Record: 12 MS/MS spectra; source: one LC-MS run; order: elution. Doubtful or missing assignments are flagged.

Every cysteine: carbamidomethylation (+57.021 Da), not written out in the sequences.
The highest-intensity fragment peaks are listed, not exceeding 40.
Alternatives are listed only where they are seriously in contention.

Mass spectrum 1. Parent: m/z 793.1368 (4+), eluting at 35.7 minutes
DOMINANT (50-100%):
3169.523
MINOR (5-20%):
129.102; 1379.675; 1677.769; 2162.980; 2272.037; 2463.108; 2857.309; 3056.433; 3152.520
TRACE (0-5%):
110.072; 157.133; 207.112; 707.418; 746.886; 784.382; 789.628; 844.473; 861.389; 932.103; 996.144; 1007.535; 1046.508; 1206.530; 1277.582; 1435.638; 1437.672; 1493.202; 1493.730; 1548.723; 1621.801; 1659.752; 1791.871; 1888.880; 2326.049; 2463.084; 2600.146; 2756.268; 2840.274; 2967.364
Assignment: no peptide assigned
Neutral mass: 3168.518 Da

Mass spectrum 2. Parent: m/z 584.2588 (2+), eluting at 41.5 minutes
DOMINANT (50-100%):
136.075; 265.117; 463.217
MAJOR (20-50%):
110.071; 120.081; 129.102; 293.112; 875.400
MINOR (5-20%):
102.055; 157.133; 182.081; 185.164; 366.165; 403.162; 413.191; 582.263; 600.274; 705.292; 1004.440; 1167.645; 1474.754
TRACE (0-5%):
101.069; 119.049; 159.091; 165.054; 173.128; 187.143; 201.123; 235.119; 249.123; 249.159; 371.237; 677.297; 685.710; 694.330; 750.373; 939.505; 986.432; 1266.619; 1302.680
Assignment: YEFQHPPSY - 95%
Modifications: none
Calculated monoisotopic mass: 1166.5033 Da
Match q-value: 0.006
Neutral mass: 1166.503 Da
Labelled peaks: imm Q = 101.07 | imm E = 102.06 | imm H = 110.07 | imm F = 120.08 | imm Y = 136.08 | y1 = 182.08 | int(HP) = 235.12 | a2 = 265.12 | b2 = 293.11 | y3 = 366.17 | int(FQH) = 413.19 | y4 = 463.22 | y5-H2O = 582.26 | y5 = 600.27 | a5 = 677.30 | b5 = 705.29 | y7 = 875.40 | b8 = 986.43 | y8 = 1004.44

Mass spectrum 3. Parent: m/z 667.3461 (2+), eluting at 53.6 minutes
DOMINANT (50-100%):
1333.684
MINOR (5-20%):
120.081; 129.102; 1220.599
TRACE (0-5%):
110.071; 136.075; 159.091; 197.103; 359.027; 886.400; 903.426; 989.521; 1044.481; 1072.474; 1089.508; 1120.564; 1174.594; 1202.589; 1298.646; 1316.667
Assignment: GRMECIRWLL - 90%
Modifications: only the fixed ones
Calculated monoisotopic mass: 1332.6795 Da
Neutral mass: 1332.678 Da
Labelled peaks: imm W = 159.09 | b2-NH3 = 197.10 | b7-NH3 = 886.40 | b7 = 903.43 | y7 = 989.52 | b8-NH3 = 1072.47 | b8 = 1089.51 | y8 = 1120.56 | a9 = 1174.59 | b9 = 1202.59 | precursor = 1333.68

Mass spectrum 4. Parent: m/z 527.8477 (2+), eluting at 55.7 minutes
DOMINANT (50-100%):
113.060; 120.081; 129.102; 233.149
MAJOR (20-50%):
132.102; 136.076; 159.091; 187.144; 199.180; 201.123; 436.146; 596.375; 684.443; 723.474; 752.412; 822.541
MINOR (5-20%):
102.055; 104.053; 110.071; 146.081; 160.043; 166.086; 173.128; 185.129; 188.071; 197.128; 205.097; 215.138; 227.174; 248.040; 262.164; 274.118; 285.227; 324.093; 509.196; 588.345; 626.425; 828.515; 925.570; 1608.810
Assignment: LIKLASPVTL - 90%
Modifications: none
Calculated monoisotopic mass: 1053.6798 Da
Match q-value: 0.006
Neutral mass: 1053.681 Da
Labelled peaks: y1 = 132.10 | a2 = 199.18 | y2-H2O = 215.14 | b2 = 227.17 | y2 = 233.15 | b6 = 626.43 | b7 = 723.47 | b8 = 822.54 | y8 = 828.52

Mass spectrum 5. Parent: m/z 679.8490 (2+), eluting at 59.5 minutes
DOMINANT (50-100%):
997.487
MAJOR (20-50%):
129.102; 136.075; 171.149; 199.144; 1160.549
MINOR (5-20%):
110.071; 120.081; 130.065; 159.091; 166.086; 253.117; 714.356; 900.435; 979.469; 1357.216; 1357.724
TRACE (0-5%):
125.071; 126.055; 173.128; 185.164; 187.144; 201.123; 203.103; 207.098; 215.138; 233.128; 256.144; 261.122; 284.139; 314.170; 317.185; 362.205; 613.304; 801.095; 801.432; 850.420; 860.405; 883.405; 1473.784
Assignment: VVYPWTQRYF - 98%
Modifications: none
Calculated monoisotopic mass: 1357.6819 Da
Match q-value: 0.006
Neutral mass: 1357.683 Da
Labelled peaks: imm F = 120.08 | imm Y = 136.08 | imm W = 159.09 | y1 = 166.09 | a2 = 171.15 | b2 = 199.14 | int(YP-CO) = 233.13 | int(PW-CO) = 256.14 | int(YP) = 261.12 | int(PW) = 284.14 | b3 = 362.21 | y4 = 613.30 | y5 = 714.36 | y6-NH3 = 883.41 | y6 = 900.44 | y7-H2O = 979.47 | y7 = 997.49 | y8 = 1160.55

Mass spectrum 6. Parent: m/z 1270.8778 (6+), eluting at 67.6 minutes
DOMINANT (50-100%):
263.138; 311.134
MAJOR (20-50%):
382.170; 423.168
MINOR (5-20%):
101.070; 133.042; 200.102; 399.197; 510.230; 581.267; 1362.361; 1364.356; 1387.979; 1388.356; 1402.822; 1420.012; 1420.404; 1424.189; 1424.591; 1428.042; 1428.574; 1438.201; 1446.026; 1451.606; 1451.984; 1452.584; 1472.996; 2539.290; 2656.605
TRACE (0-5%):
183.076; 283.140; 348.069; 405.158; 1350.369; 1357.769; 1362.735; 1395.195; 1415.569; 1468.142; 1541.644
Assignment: unidentified
Neutral mass: 7619.223 Da

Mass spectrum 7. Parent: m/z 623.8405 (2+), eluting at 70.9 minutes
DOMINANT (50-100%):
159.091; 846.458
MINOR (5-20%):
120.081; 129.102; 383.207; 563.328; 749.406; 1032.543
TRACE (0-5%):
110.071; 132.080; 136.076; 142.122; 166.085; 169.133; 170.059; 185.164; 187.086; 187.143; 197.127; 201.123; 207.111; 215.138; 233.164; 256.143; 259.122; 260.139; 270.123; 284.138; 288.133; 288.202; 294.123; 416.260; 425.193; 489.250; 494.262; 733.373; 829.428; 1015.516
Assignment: LTWPWFQRL - 98%
Modifications: none
Calculated monoisotopic mass: 1245.6659 Da
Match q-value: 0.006
Neutral mass: 1245.666 Da
Labelled peaks: imm F = 120.08 | imm W = 159.09 | a2 = 187.14 | b2-H2O = 197.13 | b2 = 215.14 | int(WP-CO) = 256.14 | int(TW-CO) = 260.14 | int(TW-H2O) = 270.12 | int(WP) = 284.14 | int(TW) = 288.13 | y2 = 288.20 | b3-H2O = 383.21 | y3 = 416.26 | y4 = 563.33 | y5 = 749.41 | y6-NH3 = 829.43 | y6 = 846.46 | y7-NH3 = 1015.52 | y7 = 1032.54

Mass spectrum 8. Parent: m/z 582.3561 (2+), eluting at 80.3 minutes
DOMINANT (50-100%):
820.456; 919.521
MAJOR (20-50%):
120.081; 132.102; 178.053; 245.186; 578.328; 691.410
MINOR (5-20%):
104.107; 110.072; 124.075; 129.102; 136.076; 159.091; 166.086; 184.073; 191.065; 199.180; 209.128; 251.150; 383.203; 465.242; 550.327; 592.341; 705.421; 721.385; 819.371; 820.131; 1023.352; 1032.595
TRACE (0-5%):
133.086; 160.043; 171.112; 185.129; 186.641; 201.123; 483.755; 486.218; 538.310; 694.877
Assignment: VDIHLLEVLL - 95%
Modifications: none
Calculated monoisotopic mass: 1162.6962 Da
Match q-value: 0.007
Neutral mass: 1162.698 Da
Labelled peaks: imm H = 110.07 | y1 = 132.10 | y2 = 245.19 | int(IH) = 251.15 | b4 = 465.24 | b5 = 578.33 | b6 = 691.41 | b7 = 820.46 | b8 = 919.52 | b9 = 1032.60

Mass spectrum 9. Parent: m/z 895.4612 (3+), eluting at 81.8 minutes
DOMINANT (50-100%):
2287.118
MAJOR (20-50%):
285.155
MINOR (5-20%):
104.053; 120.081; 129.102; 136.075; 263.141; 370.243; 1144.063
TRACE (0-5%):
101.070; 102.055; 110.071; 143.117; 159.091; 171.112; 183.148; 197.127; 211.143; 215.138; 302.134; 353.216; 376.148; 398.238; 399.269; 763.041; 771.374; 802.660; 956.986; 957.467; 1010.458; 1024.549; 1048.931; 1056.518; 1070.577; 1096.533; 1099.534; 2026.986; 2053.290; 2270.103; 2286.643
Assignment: LGNLPYDVTEDSIKDFFRGLNISA - 60%
Neutral mass: 2683.362 Da
Labelled peaks: imm E = 102.06 | imm F = 120.08 | imm Y = 136.08 | a2 = 143.12 | b2 = 171.11 | int(LP-CO) = 183.15 | int(LP) = 211.14 | b3 = 285.16 | a4 = 370.24 | int(PYD) = 376.15 | b4 = 398.24 | y9 = 1024.55 | y20^2+ = 1144.06 | y18 = 2026.99 | y20-NH3 = 2270.10 | y20 = 2287.12

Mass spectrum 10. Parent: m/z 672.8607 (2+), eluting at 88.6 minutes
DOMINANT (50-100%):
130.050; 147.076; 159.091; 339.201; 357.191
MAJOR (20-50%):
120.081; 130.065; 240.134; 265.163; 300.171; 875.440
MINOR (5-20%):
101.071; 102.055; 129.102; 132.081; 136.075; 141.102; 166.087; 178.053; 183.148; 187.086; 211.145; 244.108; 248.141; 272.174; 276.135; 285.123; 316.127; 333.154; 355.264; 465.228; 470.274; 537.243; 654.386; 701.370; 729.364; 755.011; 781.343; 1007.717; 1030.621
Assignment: LWGLPLQFGWQ - 95%
Modifications: none
Calculated monoisotopic mass: 1343.7026 Da
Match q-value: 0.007
Neutral mass: 1343.707 Da
Labelled peaks: imm Q = 101.07 | imm F = 120.08 | y1-NH3 = 130.05 | y1 = 147.08 | imm W = 159.09 | int(LP-CO) = 183.15 | int(LP) = 211.15 | int(WG) = 244.11 | int(QF-CO) = 248.14 | a2 = 272.17 | int(QF) = 276.14 | b2 = 300.17 | y2-NH3 = 316.13 | y2 = 333.15 | int(PLQ) = 339.20 | b3 = 357.19 | b4 = 470.27 | y4 = 537.24 | y7 = 875.44

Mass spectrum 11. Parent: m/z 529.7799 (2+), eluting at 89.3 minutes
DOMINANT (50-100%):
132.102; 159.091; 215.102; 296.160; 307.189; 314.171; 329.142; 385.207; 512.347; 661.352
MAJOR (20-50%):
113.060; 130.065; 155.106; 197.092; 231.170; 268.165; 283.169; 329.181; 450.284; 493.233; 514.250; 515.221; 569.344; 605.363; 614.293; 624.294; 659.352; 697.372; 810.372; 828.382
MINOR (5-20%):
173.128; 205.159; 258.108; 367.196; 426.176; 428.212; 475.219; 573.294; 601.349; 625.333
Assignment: [Acetyl]-ATVAEQWVL - 98%
Modifications: acetylation on the N-terminus
Calculated monoisotopic mass: 1057.5444 Da
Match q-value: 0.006
Neutral mass: 1057.545 Da
Labelled peaks: y1 = 132.10 | imm W = 159.09 | b2-H2O = 197.09 | b2 = 215.10 | y2 = 231.17 | int(EQ) = 258.11 | b3-H2O = 296.16 | b3 = 314.17 | int(AEQ) = 329.14 | b4-H2O = 367.20 | b4 = 385.21 | int(VAEQ) = 428.21 | b5 = 514.25 | int(AEQW) = 515.22 | b6-H2O = 624.29 | b7-H2O = 810.37 | b7 = 828.38

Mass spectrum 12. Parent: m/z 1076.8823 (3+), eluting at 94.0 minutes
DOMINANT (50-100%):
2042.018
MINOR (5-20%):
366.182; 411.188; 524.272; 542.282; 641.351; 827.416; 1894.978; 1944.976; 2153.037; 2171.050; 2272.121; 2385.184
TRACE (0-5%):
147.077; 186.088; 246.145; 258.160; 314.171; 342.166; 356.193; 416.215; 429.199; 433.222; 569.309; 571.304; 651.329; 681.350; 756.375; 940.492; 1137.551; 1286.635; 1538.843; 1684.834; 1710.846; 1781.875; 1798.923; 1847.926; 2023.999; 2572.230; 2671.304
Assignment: EEQQRRLQERDNRRFREEVELRQE - 55%
Neutral mass: 3227.625 Da
Labelled peaks: int(FRE) = 433.22 | int(RDNR) = 542.28 | y6-NH3 = 756.38 | b6 = 827.42 | b7 = 940.49 | b14 = 1894.98 | b15-H2O = 2024.00 | b15 = 2042.02 | y17-NH3 = 2272.12 | y18-NH3 = 2385.18

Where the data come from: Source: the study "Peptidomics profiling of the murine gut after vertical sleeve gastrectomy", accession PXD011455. The sample was prepared from Mus musculus. Conditions of this sample: extract: 80% acetonitrile supernatant, HLB solid phase extraction, reduced and alkylated peptides. Take into account that no protease digestion was applied to these peptides. Instrument for these spectra: Q Exactive.